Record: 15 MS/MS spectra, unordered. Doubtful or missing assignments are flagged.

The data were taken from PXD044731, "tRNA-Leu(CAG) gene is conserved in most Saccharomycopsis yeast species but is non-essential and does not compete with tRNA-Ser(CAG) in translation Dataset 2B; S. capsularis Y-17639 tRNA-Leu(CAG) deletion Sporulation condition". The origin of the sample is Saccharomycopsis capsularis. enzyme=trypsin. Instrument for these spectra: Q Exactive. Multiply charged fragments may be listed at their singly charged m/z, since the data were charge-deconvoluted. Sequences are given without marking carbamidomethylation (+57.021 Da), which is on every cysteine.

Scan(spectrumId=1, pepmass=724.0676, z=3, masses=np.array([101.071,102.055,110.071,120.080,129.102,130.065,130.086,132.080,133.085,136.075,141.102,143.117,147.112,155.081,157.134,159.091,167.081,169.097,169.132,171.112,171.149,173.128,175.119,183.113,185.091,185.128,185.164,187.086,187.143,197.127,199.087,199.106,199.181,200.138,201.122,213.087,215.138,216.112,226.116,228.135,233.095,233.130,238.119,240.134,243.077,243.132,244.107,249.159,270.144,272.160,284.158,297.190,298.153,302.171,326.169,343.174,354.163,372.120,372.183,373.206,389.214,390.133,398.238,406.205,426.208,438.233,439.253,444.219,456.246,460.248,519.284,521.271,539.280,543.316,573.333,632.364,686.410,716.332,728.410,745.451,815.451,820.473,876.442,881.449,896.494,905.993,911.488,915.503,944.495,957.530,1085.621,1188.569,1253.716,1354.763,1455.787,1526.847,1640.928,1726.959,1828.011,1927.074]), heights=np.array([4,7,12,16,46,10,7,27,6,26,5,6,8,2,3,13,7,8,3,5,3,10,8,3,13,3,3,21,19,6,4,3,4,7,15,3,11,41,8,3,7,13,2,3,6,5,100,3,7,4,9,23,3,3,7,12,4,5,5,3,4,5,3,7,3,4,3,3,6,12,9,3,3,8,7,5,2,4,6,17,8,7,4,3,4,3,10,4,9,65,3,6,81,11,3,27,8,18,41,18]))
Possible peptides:
- GWVTSLATTPAKPDLLLSGSR (secure)
Mods: none | Backbone bonds with an ion: 15 of 20 | Precursor neutral mass: 2169.181 Da | Order not fixed by the main ion series: G1-W2, P10-A11, P13-D14, S18-S20
Annotated peaks: {"175.119": "y1", "406.205": "y4", "519.284": "y5", "632.364": "y6", "745.451": "y7", "957.530": "y9", "1085.621": "y10", "543.316": "y10^2", "1253.716": "y12", "1354.763": "y13", "728.410": "y14^2", "1526.847": "y15", "820.473": "y16^2", "1726.959": "y17", "1828.011": "y18", "1927.074": "y19", "244.107": "b2", "343.174": "b3", "444.219": "b4", "905.993": "y18-NH3^2", "426.208": "b4-H2O", "216.112": "a2", "141.102": "int PA-CO", "157.134": "int LA-CO", "169.097": "int PA", "171.112": "int TP-CO", "173.128": "int VT-CO", "183.113": "int VT-H2O", "185.091": "int PD-CO", "185.128": "int LA", "199.106": "int TP", "200.138": "int AK", "201.122": "int VT", "213.087": "int PD", "270.144": "int TPA", "272.160": "int SLA", "284.158": "int TSL-H2O", "297.190": "int PAK", "302.171": "int TSL", "326.169": "int PDL", "373.206": "int TSLA", "398.238": "int TPAK", "439.253": "int PDLL", "159.091": "W immonium"}

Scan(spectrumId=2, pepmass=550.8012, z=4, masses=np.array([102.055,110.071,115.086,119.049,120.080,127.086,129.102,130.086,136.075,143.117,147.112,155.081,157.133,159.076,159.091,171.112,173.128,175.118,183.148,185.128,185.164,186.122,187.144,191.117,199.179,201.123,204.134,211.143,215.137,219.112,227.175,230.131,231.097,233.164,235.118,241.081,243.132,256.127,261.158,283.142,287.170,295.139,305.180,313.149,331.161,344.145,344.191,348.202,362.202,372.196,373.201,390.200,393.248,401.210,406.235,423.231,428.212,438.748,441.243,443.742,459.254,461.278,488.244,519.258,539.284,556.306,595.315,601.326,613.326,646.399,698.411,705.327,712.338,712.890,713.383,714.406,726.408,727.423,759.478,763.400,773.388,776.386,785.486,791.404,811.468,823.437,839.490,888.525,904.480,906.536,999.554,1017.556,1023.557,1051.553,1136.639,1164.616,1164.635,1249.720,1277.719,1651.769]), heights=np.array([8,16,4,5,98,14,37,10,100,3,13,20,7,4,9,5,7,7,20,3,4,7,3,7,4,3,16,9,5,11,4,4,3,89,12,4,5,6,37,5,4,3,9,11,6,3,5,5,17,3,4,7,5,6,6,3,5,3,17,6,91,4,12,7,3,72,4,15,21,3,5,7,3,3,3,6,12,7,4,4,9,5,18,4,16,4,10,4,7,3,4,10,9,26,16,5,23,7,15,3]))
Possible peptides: unassigned
Precursor neutral mass: 2199.176 Da

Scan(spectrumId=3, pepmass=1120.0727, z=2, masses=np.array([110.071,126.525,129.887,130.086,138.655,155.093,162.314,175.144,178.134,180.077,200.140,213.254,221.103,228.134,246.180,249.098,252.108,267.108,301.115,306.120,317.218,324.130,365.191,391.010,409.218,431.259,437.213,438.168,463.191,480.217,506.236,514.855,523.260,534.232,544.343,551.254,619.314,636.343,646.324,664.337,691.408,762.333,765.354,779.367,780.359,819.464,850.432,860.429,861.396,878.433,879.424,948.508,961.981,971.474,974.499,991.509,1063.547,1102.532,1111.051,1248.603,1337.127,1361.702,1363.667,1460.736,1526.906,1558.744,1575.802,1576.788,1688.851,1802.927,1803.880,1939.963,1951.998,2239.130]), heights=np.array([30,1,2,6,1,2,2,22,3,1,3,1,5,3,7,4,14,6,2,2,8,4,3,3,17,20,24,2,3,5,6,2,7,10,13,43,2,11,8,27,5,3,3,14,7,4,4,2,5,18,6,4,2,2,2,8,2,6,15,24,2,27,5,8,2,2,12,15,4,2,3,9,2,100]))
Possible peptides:
- LGEHNIDVLE(+14.02)GNE(+14.02)QFINAAK (outside chance)
Precursor neutral mass: 2238.131 Da
Annotated peaks: {"1248.603": "y11", "1361.702": "y12", "1575.802": "y14", "1802.927": "y16", "1939.963": "y17", "1063.547": "y19^2", "437.213": "b4", "551.254": "b5", "664.337": "b6", "779.367": "b7", "878.433": "b8", "991.509": "b9", "1576.788": "b14", "130.086": "y1-NH3", "200.140": "y2-H2O", "961.981": "y17-NH3^2", "534.232": "b5-NH3", "646.324": "b6-H2O", "762.333": "b7-NH3", "860.429": "b8-H2O", "861.396": "b8-NH3", "974.499": "b9-NH3", "1558.744": "b14-H2O", "780.359": "b14-NH3^2", "409.218": "a4", "523.260": "a5", "636.343": "a6", "1111.051": "prec-H2O^2", "2239.130": "prec", "228.134": "int NI", "249.098": "int EH-H2O", "252.108": "int HN", "267.108": "int EH", "306.120": "int GEH-H2O", "324.130": "int GEH", "365.191": "int HNI", "480.217": "int HNID", "110.071": "H immonium"}

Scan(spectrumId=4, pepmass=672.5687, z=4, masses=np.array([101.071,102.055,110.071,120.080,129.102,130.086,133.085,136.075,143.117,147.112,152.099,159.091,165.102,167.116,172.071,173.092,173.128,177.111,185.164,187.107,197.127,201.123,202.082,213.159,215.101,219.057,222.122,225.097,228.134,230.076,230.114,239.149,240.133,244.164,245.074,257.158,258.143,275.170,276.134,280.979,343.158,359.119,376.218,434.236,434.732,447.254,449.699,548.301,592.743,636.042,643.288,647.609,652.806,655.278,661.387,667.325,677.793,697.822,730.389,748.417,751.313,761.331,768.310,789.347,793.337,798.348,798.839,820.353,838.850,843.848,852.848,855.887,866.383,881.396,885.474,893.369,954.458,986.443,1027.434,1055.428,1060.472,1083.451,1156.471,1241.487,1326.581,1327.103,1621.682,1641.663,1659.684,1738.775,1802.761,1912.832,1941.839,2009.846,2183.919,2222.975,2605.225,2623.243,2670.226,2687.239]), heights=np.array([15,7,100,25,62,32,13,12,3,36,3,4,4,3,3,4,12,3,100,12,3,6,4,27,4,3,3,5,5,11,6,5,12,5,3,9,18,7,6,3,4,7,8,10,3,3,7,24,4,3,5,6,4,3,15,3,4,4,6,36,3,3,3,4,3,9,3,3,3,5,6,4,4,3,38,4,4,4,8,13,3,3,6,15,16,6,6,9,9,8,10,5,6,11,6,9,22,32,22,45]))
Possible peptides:
- VINDEFGIEEGLM(+15.99)TTVHSITATQK plus a calcium ion in place of two protons (+37.947 Da), site not determined (uncertain)
Precursor neutral mass: 2686.246 Da
Annotated peaks: {"147.112": "y1", "275.170": "y2", "376.218": "y3", "447.254": "y4", "548.301": "y5", "661.387": "y6", "748.417": "y7", "885.474": "y8", "213.159": "b2", "1055.428": "b9", "1241.487": "b11", "1802.761": "b16", "129.102": "y1-H2O", "130.086": "y1-NH3", "257.158": "y2-H2O", "258.143": "y2-NH3", "434.236": "y8-H2O^2", "434.732": "y8-NH3^2", "1738.775": "b16-CH4SO", "2009.846": "b18-NH3", "2222.975": "b20-H2O", "185.164": "a2", "1027.434": "a9", "2687.239": "prec", "173.092": "int TA", "173.128": "int TV-CO", "201.123": "int TV", "225.097": "int HS", "228.134": "int IN", "230.114": "int TQ", "101.071": "Q immonium", "102.055": "E immonium", "110.071": "H immonium", "120.080": "F immonium"}

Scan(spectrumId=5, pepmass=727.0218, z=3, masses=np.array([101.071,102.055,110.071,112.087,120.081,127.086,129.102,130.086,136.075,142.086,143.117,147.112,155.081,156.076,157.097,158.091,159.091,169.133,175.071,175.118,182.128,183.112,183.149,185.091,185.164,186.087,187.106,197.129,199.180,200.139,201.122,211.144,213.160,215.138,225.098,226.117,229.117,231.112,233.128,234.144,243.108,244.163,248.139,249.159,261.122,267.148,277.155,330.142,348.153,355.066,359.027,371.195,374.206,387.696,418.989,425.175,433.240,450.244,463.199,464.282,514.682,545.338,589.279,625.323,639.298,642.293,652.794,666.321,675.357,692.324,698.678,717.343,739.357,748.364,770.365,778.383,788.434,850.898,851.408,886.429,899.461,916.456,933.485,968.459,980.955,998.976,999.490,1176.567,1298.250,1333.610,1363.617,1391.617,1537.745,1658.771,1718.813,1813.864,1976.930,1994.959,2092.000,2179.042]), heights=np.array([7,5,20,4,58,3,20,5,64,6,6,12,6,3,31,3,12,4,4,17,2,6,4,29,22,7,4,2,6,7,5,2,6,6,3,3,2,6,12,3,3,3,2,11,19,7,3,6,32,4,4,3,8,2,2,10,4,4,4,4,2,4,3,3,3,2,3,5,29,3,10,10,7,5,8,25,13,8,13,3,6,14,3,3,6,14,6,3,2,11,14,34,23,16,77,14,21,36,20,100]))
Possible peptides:
- SPYIYPLYGLGELPQGFAR and a calcium ion in place of two protons (+37.947 Da), position not fixed by the fragments (probable)
Precursor neutral mass: 2178.044 Da
Annotated peaks: {"175.118": "y1", "450.244": "y4", "675.357": "y6", "788.434": "y7", "778.383": "y14^2", "1718.813": "y15", "916.456": "y16^2", "1994.959": "y17", "2092.000": "y18", "185.091": "b2", "348.153": "b3", "1391.617": "b12", "158.091": "y1-NH3", "1537.745": "y14-H2O", "850.898": "y15-H2O^2", "851.408": "y15-NH3^2", "1813.864": "y16-H2O", "1976.930": "y17-H2O", "330.142": "b3-H2O", "157.097": "a2", "1363.617": "a12", "2179.042": "prec", "183.149": "int PL-CO", "186.087": "int QG", "211.144": "int PL", "226.117": "int PQ", "233.128": "int PY-CO", "249.159": "int YI-CO", "261.122": "int PY", "277.155": "int YI", "374.206": "int PYI", "101.071": "Q immonium", "112.087": "R-NH3 immonium", "120.081": "F immonium", "136.075": "Y immonium"}

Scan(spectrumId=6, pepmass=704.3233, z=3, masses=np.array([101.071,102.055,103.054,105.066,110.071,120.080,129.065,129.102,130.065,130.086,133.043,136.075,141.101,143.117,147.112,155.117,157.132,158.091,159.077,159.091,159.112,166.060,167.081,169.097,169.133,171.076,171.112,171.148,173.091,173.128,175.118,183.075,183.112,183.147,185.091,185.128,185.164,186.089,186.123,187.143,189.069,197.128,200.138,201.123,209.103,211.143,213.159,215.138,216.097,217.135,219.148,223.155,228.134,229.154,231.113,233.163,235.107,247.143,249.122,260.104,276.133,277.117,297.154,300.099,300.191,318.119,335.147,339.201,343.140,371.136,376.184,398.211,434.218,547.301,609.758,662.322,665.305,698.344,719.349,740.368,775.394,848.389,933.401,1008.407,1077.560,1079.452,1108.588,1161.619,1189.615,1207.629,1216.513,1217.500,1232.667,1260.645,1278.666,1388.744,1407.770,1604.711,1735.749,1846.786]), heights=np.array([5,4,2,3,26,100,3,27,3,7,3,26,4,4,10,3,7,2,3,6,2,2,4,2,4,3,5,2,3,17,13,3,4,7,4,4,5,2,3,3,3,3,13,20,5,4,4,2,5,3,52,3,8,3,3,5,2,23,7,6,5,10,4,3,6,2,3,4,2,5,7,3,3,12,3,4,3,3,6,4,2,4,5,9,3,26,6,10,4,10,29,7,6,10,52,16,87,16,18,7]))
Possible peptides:
- VFEMGAFLHACEGDIVCR (secure)
Mods: only the fixed ones | Backbone bonds with an ion: 14 of 17 | Precursor neutral mass: 2109.948 Da | Order not fixed by the main ion series: V1-F2, G5-F7
Annotated peaks: {"175.118": "y1", "335.147": "y2", "434.218": "y3", "547.301": "y4", "662.322": "y5", "719.349": "y6", "848.389": "y7", "1008.407": "y8", "1079.452": "y9", "1216.513": "y10", "665.305": "y11^2", "1604.711": "y14", "1735.749": "y15", "247.143": "b2", "376.184": "b3", "158.091": "y1-NH3", "318.119": "y2-NH3", "209.103": "y3-NH3^2", "1846.786": "y16-H2O", "219.148": "a2", "260.104": "int MGA", "276.133": "int GAF", "102.055": "E immonium", "110.071": "H immonium", "120.080": "F immonium", "133.043": "C(cam) immonium"}

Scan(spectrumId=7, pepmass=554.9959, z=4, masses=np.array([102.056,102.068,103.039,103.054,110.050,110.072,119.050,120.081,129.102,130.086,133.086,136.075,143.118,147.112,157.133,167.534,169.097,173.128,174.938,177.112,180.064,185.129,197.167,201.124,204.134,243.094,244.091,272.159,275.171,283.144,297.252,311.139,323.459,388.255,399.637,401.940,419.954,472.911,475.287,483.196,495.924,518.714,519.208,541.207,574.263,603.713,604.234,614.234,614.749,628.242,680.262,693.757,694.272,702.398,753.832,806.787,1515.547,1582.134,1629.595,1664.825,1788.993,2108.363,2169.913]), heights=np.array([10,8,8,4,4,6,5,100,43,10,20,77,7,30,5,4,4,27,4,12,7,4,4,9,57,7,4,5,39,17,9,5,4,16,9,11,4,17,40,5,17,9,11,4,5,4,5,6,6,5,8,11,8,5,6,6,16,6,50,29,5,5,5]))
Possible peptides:
- FYNATNPFDFMENISLAGK, carrying a calcium ion in place of two protons (+37.947 Da) at an undetermined site (probable)
Precursor neutral mass: 2215.954 Da
Annotated peaks: {"147.112": "y1", "204.134": "y2", "275.171": "y3", "388.255": "y4", "475.287": "y5", "753.832": "y13^2", "311.139": "b2", "1515.547": "b12", "1629.595": "b13", "129.102": "y1-H2O", "130.086": "y1-NH3", "283.144": "a2", "157.133": "int LA-CO", "173.128": "int IS-CO", "185.129": "int LA", "201.124": "int IS", "244.091": "int EN", "272.159": "int SLA", "102.056": "E immonium", "120.081": "F immonium", "136.075": "Y immonium"}

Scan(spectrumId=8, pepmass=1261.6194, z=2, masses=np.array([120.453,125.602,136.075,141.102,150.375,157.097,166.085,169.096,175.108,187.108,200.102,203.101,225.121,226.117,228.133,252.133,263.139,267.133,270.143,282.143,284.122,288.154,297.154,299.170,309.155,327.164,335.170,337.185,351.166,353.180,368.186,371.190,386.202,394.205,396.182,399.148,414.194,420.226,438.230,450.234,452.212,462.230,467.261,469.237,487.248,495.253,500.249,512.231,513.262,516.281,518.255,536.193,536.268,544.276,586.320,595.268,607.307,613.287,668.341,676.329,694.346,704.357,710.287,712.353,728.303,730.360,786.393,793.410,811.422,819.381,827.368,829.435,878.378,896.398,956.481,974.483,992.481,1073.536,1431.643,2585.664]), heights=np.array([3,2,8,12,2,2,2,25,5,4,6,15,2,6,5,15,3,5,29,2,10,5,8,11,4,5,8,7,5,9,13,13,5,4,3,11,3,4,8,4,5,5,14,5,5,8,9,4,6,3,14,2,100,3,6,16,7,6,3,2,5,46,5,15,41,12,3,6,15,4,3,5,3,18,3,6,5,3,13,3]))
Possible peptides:
- GSVTSVQAVYVPADDLTDPAPATTF (probable)
Mods: none | Backbone bonds with an ion: 11 of 24 | Precursor neutral mass: 2521.224 Da | Order not fixed by the main ion series: G1-A8, P12-T17, P21-A22
Annotated peaks: {"166.085": "y1", "267.133": "y2", "368.186": "y3", "536.268": "y5", "607.307": "y6", "704.357": "y7", "819.381": "y8", "1431.643": "y14", "730.360": "b8", "829.435": "b9", "992.481": "b10", "518.255": "y5-H2O", "226.117": "b3-H2O", "327.164": "b4-H2O", "414.194": "b5-H2O", "513.262": "b6-H2O", "712.353": "b8-H2O", "811.422": "b9-H2O", "974.483": "b10-H2O", "252.133": "int PAT-H2O", "270.143": "int PAT", "284.122": "int PAD", "288.154": "int SVT", "299.170": "int VQA", "337.185": "int PAPA", "371.190": "int PATT", "386.202": "int SVQA", "399.148": "int PADD", "438.230": "int PAPAT", "462.230": "int QAVY", "512.231": "int PADDL", "136.075": "Y immonium"}

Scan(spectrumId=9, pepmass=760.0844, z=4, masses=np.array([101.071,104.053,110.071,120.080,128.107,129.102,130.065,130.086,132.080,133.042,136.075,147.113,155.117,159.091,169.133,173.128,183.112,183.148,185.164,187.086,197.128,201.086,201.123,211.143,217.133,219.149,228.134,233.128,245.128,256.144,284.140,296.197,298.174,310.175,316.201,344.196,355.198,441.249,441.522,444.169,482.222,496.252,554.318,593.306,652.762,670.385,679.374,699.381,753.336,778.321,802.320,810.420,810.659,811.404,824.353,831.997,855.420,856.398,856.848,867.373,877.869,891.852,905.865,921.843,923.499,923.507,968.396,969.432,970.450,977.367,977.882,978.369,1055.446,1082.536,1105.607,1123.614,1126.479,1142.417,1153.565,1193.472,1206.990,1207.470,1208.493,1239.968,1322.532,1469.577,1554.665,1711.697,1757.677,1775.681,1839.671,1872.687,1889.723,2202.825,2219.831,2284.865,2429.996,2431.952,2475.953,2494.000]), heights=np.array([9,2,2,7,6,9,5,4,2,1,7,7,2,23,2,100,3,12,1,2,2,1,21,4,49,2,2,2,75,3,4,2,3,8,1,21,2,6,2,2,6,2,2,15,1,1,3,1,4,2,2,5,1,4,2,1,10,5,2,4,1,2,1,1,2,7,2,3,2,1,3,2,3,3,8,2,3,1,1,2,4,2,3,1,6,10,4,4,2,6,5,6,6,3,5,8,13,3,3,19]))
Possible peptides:
- TVPFVPISGWNGDNM(+15.99)IEASTNCPWYK and a calcium ion in place of two protons (+37.947 Da), position not fixed by the fragments (probable)
Precursor neutral mass: 3036.308 Da
Annotated peaks: {"147.113": "y1", "310.175": "y2", "496.252": "y3", "593.306": "y4", "753.336": "y5", "867.373": "y6", "1055.446": "y8", "1126.479": "y9", "891.852": "y14^2", "1839.671": "y15", "977.367": "y16^2", "1142.417": "y19^2", "2494.000": "y21", "201.123": "b2", "298.174": "b3", "129.102": "y1-H2O", "130.086": "y1-NH3", "1775.681": "y15-CH4SO", "1889.723": "y16-CH4SO", "2429.996": "y21-CH4SO", "2475.953": "y21-H2O", "183.112": "b2-H2O", "173.128": "a2", "344.196": "int VPF", "355.198": "int PISG", "441.249": "int PFVP", "444.169": "int CPW", "104.053": "M immonium", "120.080": "F immonium", "133.042": "C(cam) immonium", "136.075": "Y immonium", "159.091": "W immonium"}

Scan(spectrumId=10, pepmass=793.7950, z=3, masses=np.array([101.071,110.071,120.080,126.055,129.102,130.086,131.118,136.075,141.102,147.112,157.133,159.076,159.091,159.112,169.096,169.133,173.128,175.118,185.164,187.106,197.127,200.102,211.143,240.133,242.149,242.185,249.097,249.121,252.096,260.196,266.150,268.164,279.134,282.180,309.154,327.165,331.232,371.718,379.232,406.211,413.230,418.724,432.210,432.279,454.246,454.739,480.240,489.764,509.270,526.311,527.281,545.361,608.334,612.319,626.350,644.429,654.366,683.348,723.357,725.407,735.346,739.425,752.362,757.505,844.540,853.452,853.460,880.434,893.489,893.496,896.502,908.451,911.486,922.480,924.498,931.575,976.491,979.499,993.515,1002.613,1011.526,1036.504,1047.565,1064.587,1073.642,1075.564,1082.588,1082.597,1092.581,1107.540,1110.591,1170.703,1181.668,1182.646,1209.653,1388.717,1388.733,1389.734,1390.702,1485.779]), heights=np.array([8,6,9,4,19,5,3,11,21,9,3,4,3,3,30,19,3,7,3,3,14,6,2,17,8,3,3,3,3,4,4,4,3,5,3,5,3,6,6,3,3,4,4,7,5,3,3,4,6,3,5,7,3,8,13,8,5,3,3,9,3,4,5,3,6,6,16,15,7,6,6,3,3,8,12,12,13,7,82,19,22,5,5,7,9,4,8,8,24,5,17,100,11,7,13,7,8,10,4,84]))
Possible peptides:
- IQNR(+14.02)QAQASVVPAASSLVITALK (probable)
Mods: methylation on R4 | Backbone bonds with an ion: 20 of 22 | Precursor neutral mass: 2378.363 Da | Order not fixed by the main ion series: I1-Q2, N3-R4
Annotated peaks: {"147.112": "y1", "260.196": "y2", "331.232": "y3", "432.279": "y4", "545.361": "y5", "644.429": "y6", "757.505": "y7", "844.540": "y8", "931.575": "y9", "1002.613": "y10", "1073.642": "y11", "1170.703": "y12", "242.149": "b2", "526.311": "b4", "654.366": "b5", "725.407": "b6", "853.460": "b7", "924.498": "b8", "1011.526": "b9", "1110.591": "b10", "1209.653": "b11", "129.102": "y1-H2O", "130.086": "y1-NH3", "242.185": "y2-H2O", "418.724": "b7-NH3^2", "993.515": "b9-H2O", "1092.581": "b10-H2O", "896.502": "a8", "1082.597": "a10", "1181.668": "a11", "141.102": "int PA-CO", "159.076": "int AS", "159.112": "int SV-CO", "169.096": "int PA", "169.133": "int VP-CO", "187.106": "int SV", "197.127": "int VP", "200.102": "int QA", "240.133": "int PAA", "268.164": "int VPA", "327.165": "int PAAS", "527.281": "int PAASSL", "101.071": "Q immonium"}

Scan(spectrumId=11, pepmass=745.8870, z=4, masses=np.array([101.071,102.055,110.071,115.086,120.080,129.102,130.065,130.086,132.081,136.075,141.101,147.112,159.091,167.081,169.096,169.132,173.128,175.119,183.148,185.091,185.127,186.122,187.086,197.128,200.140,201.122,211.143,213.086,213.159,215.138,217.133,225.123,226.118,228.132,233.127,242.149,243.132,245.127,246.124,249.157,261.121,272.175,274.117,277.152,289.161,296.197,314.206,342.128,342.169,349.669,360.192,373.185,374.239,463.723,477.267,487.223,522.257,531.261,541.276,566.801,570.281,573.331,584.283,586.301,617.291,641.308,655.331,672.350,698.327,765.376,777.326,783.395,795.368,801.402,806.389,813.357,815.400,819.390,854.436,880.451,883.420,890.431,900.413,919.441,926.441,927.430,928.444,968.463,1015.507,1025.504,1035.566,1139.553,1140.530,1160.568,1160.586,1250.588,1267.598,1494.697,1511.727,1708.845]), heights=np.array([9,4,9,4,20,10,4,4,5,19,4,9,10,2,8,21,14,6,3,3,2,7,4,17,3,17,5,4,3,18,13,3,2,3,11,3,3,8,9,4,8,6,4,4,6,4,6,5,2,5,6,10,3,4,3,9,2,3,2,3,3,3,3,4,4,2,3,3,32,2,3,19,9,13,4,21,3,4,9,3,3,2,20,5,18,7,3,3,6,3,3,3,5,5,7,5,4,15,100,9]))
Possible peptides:
- ISVISGVGVRNYYAKLGFELDGPYM(+15.99)SK with an M+1 precursor (uncertain)
Precursor neutral mass: 2979.519 Da (M+1 peak)
Annotated peaks: {"147.112": "y1", "641.308": "y5", "698.327": "y6", "349.669": "y6^2", "813.357": "y7", "926.441": "y8", "463.723": "y8^2", "201.122": "b2", "130.086": "y1-NH3", "173.128": "a2", "102.055": "E immonium", "120.080": "F immonium", "136.075": "Y immonium"}

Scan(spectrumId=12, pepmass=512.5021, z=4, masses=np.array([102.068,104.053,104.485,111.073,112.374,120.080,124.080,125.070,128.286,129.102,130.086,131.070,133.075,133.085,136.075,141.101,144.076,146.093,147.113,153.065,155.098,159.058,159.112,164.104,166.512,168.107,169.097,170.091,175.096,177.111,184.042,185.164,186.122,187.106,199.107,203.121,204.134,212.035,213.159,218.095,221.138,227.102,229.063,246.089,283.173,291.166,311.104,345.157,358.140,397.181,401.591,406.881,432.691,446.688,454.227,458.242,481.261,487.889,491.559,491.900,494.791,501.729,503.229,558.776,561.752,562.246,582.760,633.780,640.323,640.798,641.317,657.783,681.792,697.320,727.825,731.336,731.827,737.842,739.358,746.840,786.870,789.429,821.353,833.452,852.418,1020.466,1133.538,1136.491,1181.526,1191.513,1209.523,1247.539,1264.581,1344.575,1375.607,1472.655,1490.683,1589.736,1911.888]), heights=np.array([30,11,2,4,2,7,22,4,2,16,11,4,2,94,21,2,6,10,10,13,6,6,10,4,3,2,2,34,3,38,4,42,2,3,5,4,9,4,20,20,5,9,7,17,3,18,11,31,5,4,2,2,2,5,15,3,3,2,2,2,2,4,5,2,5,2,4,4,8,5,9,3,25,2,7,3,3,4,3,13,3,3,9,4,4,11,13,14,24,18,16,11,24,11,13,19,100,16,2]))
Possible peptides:
- NMVIVPEM(+15.99)IGSVIGVYSGK with a calcium ion in place of two protons (+37.947 Da); the site is not settled (probable)
Precursor neutral mass: 2045.979 Da
Annotated peaks: {"147.113": "y1", "204.134": "y2", "291.166": "y3", "454.227": "y4", "697.320": "y13^2", "1490.683": "y14", "246.089": "b2", "345.157": "b3", "458.242": "b4", "821.353": "b7", "129.102": "y1-H2O", "130.086": "y1-NH3", "186.122": "y2-H2O", "187.106": "y2-NH3", "786.870": "y15-NH3^2", "229.063": "b2-NH3", "218.095": "a2", "104.053": "M immonium", "136.075": "Y immonium"}

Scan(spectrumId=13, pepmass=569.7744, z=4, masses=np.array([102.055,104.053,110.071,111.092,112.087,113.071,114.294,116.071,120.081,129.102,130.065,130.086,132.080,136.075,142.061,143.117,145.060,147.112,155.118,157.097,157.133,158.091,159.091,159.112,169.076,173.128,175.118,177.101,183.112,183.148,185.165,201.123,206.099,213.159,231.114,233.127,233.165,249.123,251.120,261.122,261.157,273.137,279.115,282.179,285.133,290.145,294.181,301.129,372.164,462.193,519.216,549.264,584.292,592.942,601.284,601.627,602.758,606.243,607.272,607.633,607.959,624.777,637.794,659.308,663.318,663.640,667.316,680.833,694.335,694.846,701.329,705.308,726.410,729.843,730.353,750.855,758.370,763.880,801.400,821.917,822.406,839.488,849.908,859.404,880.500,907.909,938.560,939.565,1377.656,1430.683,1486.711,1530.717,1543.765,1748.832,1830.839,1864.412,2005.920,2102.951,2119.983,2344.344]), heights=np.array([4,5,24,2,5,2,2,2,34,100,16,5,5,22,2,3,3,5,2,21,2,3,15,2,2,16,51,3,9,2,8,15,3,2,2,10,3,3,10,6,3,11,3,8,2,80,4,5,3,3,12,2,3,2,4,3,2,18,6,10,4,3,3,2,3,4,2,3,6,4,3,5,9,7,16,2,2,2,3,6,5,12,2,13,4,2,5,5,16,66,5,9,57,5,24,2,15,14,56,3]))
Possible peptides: not identified
Precursor neutral mass: 2275.068 Da

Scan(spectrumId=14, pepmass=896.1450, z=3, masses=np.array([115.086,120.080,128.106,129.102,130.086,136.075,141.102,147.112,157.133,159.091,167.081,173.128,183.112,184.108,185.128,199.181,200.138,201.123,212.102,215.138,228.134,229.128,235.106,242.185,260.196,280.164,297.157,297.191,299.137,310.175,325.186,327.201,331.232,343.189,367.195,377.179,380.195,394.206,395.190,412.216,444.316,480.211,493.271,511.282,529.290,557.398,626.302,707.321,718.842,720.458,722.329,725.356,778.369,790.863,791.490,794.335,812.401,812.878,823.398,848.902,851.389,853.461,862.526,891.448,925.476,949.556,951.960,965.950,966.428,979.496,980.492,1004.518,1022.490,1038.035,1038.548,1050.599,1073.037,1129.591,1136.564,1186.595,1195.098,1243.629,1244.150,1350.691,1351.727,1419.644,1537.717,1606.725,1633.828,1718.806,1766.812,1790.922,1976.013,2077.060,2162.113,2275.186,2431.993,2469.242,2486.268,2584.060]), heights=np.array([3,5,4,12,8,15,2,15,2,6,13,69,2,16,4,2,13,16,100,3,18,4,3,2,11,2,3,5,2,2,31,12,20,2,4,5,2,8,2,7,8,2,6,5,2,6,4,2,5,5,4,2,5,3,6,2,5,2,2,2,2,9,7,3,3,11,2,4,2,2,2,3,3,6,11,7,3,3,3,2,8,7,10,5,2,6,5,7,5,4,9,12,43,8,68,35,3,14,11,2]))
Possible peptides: no confident match
Precursor neutral mass: 2685.413 Da

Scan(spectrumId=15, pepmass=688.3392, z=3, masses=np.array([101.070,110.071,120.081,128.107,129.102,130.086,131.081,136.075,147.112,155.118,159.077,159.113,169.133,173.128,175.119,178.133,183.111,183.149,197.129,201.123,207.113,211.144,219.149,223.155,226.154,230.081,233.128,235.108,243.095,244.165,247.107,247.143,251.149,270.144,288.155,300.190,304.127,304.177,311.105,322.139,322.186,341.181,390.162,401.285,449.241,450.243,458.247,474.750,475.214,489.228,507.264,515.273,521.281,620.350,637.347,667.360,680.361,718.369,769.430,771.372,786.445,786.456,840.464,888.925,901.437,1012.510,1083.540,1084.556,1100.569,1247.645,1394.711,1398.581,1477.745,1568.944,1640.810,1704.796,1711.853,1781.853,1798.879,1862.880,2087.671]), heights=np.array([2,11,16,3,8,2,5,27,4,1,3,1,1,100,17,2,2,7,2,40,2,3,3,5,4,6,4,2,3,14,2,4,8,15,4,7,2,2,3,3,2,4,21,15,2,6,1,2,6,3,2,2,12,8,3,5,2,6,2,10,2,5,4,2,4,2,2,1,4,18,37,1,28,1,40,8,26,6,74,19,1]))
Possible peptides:
- SLSAYM(+15.99)FFANENRD(+14.02)IVR (uncertain)
- SLSAYM(+15.99)FFANENR(+14.02)DIVR (outside chance)
Localization is not certain.
Precursor neutral mass: 2061.996 Da
Annotated peaks for the leading candidate: {"175.119": "y1", "786.456": "y6", "458.247": "y7^2", "515.273": "y8^2", "1100.569": "y9", "1247.645": "y10", "1394.711": "y11", "771.372": "y12^2", "1704.796": "y13", "1862.880": "y15", "201.123": "b2", "288.155": "b3", "769.430": "y6-NH3", "1012.510": "y8-NH3", "1083.540": "y9-NH3", "1477.745": "y12-CH4SO", "1640.810": "y13-CH4SO", "1711.853": "y14-CH4SO", "1798.879": "y15-CH4SO", "183.111": "b2-H2O", "270.144": "b3-H2O", "341.181": "b4-H2O", "173.128": "a2", "131.081": "int SA-CO", "159.077": "int SA", "207.113": "int AY-CO", "235.108": "int AY", "304.127": "int SAY-H2O", "311.105": "int YM(+15.99)", "322.139": "int SAY", "120.081": "F immonium", "136.075": "Y immonium"}